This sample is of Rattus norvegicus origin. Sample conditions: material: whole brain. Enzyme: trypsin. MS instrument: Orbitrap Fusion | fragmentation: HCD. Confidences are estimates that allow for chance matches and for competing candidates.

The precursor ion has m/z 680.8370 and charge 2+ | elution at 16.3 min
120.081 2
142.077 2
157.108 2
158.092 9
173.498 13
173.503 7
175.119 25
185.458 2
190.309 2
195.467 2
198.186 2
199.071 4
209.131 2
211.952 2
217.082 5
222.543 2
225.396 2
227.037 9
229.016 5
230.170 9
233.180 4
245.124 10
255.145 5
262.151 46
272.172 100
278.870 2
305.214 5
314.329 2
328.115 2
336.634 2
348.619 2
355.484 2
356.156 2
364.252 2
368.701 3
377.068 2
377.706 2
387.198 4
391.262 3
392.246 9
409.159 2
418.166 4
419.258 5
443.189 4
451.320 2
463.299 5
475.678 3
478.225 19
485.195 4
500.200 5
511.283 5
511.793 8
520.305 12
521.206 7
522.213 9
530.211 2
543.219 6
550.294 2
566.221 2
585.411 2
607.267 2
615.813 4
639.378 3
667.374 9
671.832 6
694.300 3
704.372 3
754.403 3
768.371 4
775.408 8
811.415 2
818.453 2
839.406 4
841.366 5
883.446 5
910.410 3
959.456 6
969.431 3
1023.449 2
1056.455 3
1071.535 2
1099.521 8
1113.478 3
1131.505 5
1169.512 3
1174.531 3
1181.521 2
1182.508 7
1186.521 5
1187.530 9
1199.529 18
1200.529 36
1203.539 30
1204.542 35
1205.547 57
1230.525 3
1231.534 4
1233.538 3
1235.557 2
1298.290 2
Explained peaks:
120.081	imm(F)
157.108	y1-H2O
158.092	y1-NH3
175.119	y1
245.124	y2-NH3
262.151	y2
305.214	tag ion
364.252	a1
392.246	b1
478.225	y4
520.305	b2
607.267	y5
639.378	a3
667.374	b3
671.832	prec-H2O²⁺
694.300	y6
754.403	b4
841.366	y7
883.446	b5
969.431	y8
1099.521	b7
What it could be: {"(+304.21)-SQFSESESR": "99%"}
Modified residues: a TMTpro tag on the N-terminus
Matched intensity: 25%
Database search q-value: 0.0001
Residues whose order the peaks leave open: S6-E7